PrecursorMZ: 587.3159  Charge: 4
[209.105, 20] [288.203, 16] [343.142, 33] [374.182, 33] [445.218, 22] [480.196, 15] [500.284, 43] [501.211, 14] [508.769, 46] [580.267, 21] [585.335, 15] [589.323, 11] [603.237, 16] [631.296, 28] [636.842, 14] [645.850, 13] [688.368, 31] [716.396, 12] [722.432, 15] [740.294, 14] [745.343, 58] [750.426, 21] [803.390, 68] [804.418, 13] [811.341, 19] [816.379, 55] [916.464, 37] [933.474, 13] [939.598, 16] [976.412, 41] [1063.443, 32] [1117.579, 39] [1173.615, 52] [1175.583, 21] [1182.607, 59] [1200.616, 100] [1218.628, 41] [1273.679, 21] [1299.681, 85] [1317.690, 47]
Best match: RPSPAGALHETTVIIDTSPDLR 90%
Modifications: none; Molecular formula: C101H168N30O34; Precursor error: +0.2 ppm; Bonds covered: 9 of 21; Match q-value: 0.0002; Source protein: Metal-dependent hydrolase (CCNA_01897, A0A0H3C7N9); Position in protein: 46-67; Precursor neutral mass: 2345.234 Da; Residues whose order the peaks leave open: R1-L8, H9-E10, T17-S18, P19-D20, L21-R22
Marked peaks:
[209.105, 20] [none] [288.203, 16] [y2] [343.142, 33] [none] [374.182, 33] [none] [445.218, 22] [none] [480.196, 15] [none] [500.284, 43] [y4] [501.211, 14] [none] [508.769, 46] [b10^2+] [580.267, 21] [none] [585.335, 15] [none] [589.323, 11] [none] [603.237, 16] [none] [631.296, 28] [none] [636.842, 14] [none] [645.850, 13] [none] [688.368, 31] [y6] [716.396, 12] [none] [722.432, 15] [a8] [740.294, 14] [none] [745.343, 58] [none] [750.426, 21] [b8] [803.390, 68] [y7] [804.418, 13] [none] [811.341, 19] [none] [816.379, 55] [none] [916.464, 37] [none] [933.474, 13] [none] [939.598, 16] [none] [976.412, 41] [none] [1063.443, 32] [none] [1117.579, 39] [b11] [1173.615, 52] [none] [1175.583, 21] [none] [1182.607, 59] [none] [1200.616, 100] [b12-H2O] [1218.628, 41] [b12] [1273.679, 21] [none] [1299.681, 85] [b13-H2O] [1317.690, 47] [b13]

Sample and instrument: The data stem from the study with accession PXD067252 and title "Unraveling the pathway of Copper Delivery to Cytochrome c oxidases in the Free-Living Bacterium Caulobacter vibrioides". Taxon: Caulobacter vibrioides NA1000. The sample: strain: NA1000; material: whole cells. Enzymatic digestion was performed using trypsin. These spectra were measured on timsTOF Pro.